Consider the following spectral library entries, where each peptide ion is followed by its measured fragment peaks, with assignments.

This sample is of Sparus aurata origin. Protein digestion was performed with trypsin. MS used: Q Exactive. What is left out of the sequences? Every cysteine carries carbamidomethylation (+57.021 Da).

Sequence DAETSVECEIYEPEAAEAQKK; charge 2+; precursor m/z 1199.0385
Peak: 183.285 / 7
Peak: 196.450 / 20
Peak: 204.086 / 12
Peak: 208.177 / 8
Peak: 250.557 / 7
Peak: 275.207 / 10 (y2+)
Peak: 282.886 / 20
Peak: 291.777 / 7
Peak: 300.152 / 8
Peak: 316.113 / 18 (b3+)
Peak: 417.160 / 9 (b4+)
Peak: 442.008 / 19
Peak: 468.172 / 15
Peak: 484.203 / 8
Peak: 486.179 / 18 (b5-H2O+)
Peak: 529.874 / 7
Peak: 585.249 / 27 (b6-H2O+)
Peak: 586.381 / 12
Peak: 603.344 / 9 (y5+)
Peak: 674.380 / 11 (y6+)
Peak: 714.296 / 9 (b7-H2O+)
Peak: 732.304 / 10 (b7+)
Peak: 736.718 / 9
Peak: 745.419 / 10 (y7+)
Peak: 785.781 / 14
Peak: 785.844 / 8
Peak: 813.393 / 11
Peak: 971.509 / 100 (y9+)
Peak: 1021.371 / 12 (b9+)
Peak: 1100.555 / 31 (y10+)
Peak: 1191.031 / 9
Peak: 1201.539 / 18
Peak: 1263.618 / 54 (y11+)
Peak: 1376.699 / 33 (y12+)
Peak: 1505.732 / 12 (y13+)
Peak: 1665.771 / 30 (y14+)
Peak: 1768.181 / 17
Peak: 1776.800 / 10 (y15-H2O+)
Peak: 1794.816 / 38 (y15+)
Peak: 2180.623 / 10
Certainty: almost certain

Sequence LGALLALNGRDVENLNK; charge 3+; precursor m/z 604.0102
Peak: 129.102 / 81 (y1-H2O+)
Peak: 130.086 / 33 (y1-NH3+)
Peak: 131.081 / 10 (y2++)
Peak: 136.075 / 76
Peak: 141.102 / 8
Peak: 143.117 / 22 (a2+)
Peak: 147.112 / 53 (y1+)
Peak: 155.081 / 10
Peak: 157.133 / 40
Peak: 159.076 / 12
Peak: 169.133 / 9
Peak: 171.112 / 82 (b2+)
Peak: 173.128 / 88
Peak: 175.118 / 32
Peak: 183.112 / 11
Peak: 185.128 / 31
Peak: 185.164 / 10
Peak: 187.144 / 9
Peak: 197.128 / 27
Peak: 199.180 / 17
Peak: 200.138 / 9
Peak: 201.123 / 41
Peak: 214.154 / 9 (a3+)
Peak: 215.138 / 13
Peak: 226.118 / 18
Peak: 227.174 / 13
Peak: 228.134 / 12
Peak: 229.118 / 17
Peak: 242.149 / 100 (b3+)
Peak: 244.128 / 14 (y2-NH3+)
Peak: 249.159 / 17
Peak: 261.155 / 34 (y2+)
Peak: 277.154 / 13
Peak: 291.676 / 9
Peak: 298.212 / 8 (internal ALL)
Peak: 310.212 / 9
Peak: 327.238 / 24 (a4+)
Peak: 355.233 / 19 (b4+)
Peak: 488.280 / 12 (y4+)
Peak: 558.259 / 8
Peak: 575.313 / 12
Peak: 585.335 / 9
Peak: 636.336 / 17 (y11++)
Peak: 651.336 / 15
Peak: 671.854 / 54 (y12++)
Peak: 690.338 / 28
Peak: 725.387 / 10
Peak: 728.397 / 67 (y13++)
Peak: 737.427 / 10
Peak: 782.414 / 16
Peak: 784.941 / 18 (y14++)
Peak: 800.385 / 10
Peak: 807.383 / 8
Peak: 820.457 / 9 (y15++)
Peak: 848.969 / 30 (y16++)
Peak: 881.480 / 19
Peak: 931.504 / 11
Peak: 969.464 / 9
Peak: 985.494 / 9
Peak: 995.450 / 9
Peak: 1043.572 / 11
Peak: 1082.552 / 13
Peak: 1195.639 / 8
Peak: 1310.667 / 8
Certainty: almost certain

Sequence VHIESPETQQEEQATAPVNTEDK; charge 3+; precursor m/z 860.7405
Peak: 185.164 / 23
Peak: 196.450 / 10
Peak: 204.086 / 15
Peak: 213.086 / 9 (internal ET-H2O)
Peak: 213.158 / 11
Peak: 217.081 / 8 (internal ES)
Peak: 218.149 / 36
Peak: 226.117 / 14
Peak: 230.112 / 8 (internal TQ)
Peak: 231.096 / 15 (internal ET)
Peak: 237.133 / 30 (b2+)
Peak: 240.096 / 20 (internal QE-H2O)
Peak: 241.081 / 19 (internal EE-H2O)
Peak: 258.107 / 16 (internal QE)
Peak: 259.091 / 16 (internal EE)
Peak: 262.138 / 10 (y2+)
Peak: 282.893 / 8
Peak: 347.228 / 10
Peak: 350.216 / 24 (b3+)
Peak: 369.137 / 8 (internal QEE-H2O)
Peak: 371.191 / 8
Peak: 372.222 / 64
Peak: 387.147 / 9 (internal QEE)
Peak: 388.252 / 19
Peak: 390.198 / 8
Peak: 479.259 / 14 (b4+)
Peak: 492.228 / 11 (y4+)
Peak: 503.280 / 26
Peak: 515.209 / 10 (internal QQEE)
Peak: 548.281 / 10 (b5-H2O+)
Peak: 566.290 / 32 (b5+)
Peak: 606.269 / 22 (y5+)
Peak: 616.362 / 15
Peak: 656.281 / 9 (internal PVNTED)
Peak: 706.342 / 15
Peak: 732.803 / 18
Peak: 762.364 / 30
Peak: 785.816 / 12
Peak: 792.387 / 22 (b7+)
Peak: 802.388 / 100 (y7+)
Peak: 837.384 / 13
Peak: 873.425 / 37 (y8+)
Peak: 891.405 / 13
Peak: 893.434 / 17 (b8+)
Peak: 956.462 / 8 (y9-H2O+)
Peak: 965.442 / 9
Peak: 974.470 / 46 (y9+)
Peak: 1003.484 / 9 (b9-H2O+)
Peak: 1021.490 / 14 (b9+)
Peak: 1045.508 / 39 (y10+)
Peak: 1077.469 / 17
Peak: 1149.545 / 15 (b10+)
Peak: 1156.544 / 14 (y11-NH3+)
Peak: 1173.570 / 9 (y11+)
Peak: 1206.513 / 12
Peak: 1293.550 / 12
Peak: 1302.607 / 8 (y12+)
Peak: 1306.532 / 9
Peak: 1363.555 / 19
Peak: 1407.623 / 11 (b12+)
Peak: 1408.640 / 12
Peak: 1464.600 / 16
Peak: 1509.615 / 13
Peak: 1768.169 / 8
Certainty: almost certain

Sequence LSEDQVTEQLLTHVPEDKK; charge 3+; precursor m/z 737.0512
Peak: 155.081 / 22
Peak: 169.133 / 24
Peak: 171.112 / 18
Peak: 173.128 / 42 (a2+)
Peak: 175.118 / 36
Peak: 183.112 / 42 (b2-H2O+)
Peak: 185.164 / 43
Peak: 197.127 / 24
Peak: 198.086 / 31
Peak: 199.179 / 19
Peak: 200.138 / 32
Peak: 201.122 / 88 (b2+)
Peak: 213.158 / 17
Peak: 216.097 / 27
Peak: 217.080 / 31
Peak: 226.117 / 25
Peak: 227.174 / 21
Peak: 228.133 / 48
Peak: 229.117 / 21
Peak: 237.133 / 34
Peak: 244.091 / 41
Peak: 245.076 / 26
Peak: 261.155 / 24
Peak: 275.206 / 48 (y2+)
Peak: 312.153 / 30 (b3-H2O+)
Peak: 332.106 / 19 (internal SED)
Peak: 350.216 / 23
Peak: 355.123 / 26
Peak: 419.223 / 18
Peak: 470.224 / 19 (internal PEDK)
Peak: 586.317 / 48
Peak: 616.326 / 100 (y5+)
Peak: 638.287 / 17
Peak: 666.937 / 44
Peak: 715.403 / 33
Peak: 734.369 / 24
Peak: 735.372 / 30
Peak: 769.410 / 52 (y13++)
Peak: 780.396 / 31
Peak: 790.459 / 19
Peak: 818.943 / 36 (y14++)
Peak: 839.911 / 50
Peak: 852.453 / 21 (y7+)
Peak: 893.477 / 20
Peak: 898.434 / 22
Peak: 917.434 / 22
Peak: 919.445 / 21
Peak: 922.497 / 24
Peak: 940.482 / 17 (y16++)
Peak: 947.986 / 20
Peak: 953.503 / 30 (y8+)
Peak: 989.467 / 19
Peak: 992.989 / 17
Peak: 1005.503 / 21
Peak: 1029.475 / 22
Peak: 1048.523 / 26 (y18++)
Peak: 1049.026 / 39 (y18++ iso1)
Peak: 1066.581 / 18 (y9+)
Peak: 1125.515 / 30
Peak: 1140.510 / 18
Peak: 1150.537 / 18
Peak: 1238.586 / 38
Peak: 1239.565 / 19
Peak: 1246.637 / 25
Certainty: almost certain